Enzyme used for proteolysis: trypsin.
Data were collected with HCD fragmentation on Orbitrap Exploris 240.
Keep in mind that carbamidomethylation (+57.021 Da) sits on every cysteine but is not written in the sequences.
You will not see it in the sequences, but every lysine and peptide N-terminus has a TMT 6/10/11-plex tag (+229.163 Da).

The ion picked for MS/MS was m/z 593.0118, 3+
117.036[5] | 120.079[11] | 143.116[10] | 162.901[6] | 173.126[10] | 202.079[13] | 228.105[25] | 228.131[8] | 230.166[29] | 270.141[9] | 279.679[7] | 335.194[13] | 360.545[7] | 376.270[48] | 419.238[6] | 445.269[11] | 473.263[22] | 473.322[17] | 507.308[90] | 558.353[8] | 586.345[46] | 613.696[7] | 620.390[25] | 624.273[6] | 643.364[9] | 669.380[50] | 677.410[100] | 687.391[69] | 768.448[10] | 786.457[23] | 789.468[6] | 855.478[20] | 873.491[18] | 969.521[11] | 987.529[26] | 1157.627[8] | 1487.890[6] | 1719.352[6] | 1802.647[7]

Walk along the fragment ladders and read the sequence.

Precursor (3+) at m/z 593.0118: neutral mass 1776.014 Da.

y series, reading in from the C-terminus, initial value water plus a proton (19.018):
y1 376.270: +357.252 = K(+229.16)
y2 507.308: +131.038 = M
y3 620.390: +113.082 = L/I
y4 677.410: +57.020 = G
Spacing between the final y ion and MH+: 1099.61 = a gap of unknown composition

Stepping through the b ions from the N-terminus, beginning from a proton (1.007):
b2 473.263: +472.256 = a gap consistent with D + Q, or E + N, or G + W, after taking off the terminal +229.16
b3 586.345: +113.082 = L/I
b4 687.391: +101.046 = T
b5 786.457: +99.066 = V
b6 873.491: +87.034 = S
b7 987.529: +114.038 = N
b9 1157.627: +170.098 = a gap consistent with A + V, or G + L/I
MH+ - H2O - last b ion: 601.38 = a gap of unknown composition

The complement of y 677.410 lies 113.09 from b 987.529: L/I

So far the sequence reads <gap 472.256>LTVSNLGLMK, with masses in place of the unread parts. Mass does not tell L from I, so L stands for either.

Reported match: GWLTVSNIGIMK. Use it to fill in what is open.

472.256: (+229.16)-GW, 472.264 by calculation
Whole peptide: calculated 1776.037 Da, measured 1776.014.

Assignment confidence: very high
Matched peaks:
- y1 +K, 376.270
- y2 +M, 507.308
- y3 +I, 620.390
- y4 +G, 677.410
- b2 +GW, 473.263
- b3 +L, 586.345
- b4 +T, 687.391
- b5 +V, 786.457
- b6 +S, 873.491
- b7 +N, 987.529
- b9 +IG, 1157.627
- b4-H2O, 669.380
- b5-H2O, 768.448
- b6-H2O, 855.478
- b7-H2O, 969.521
- a2, 445.269
- a3, 558.353
- int. SN, 202.079
- int. NI, 228.131
- cleaved tag, 230.166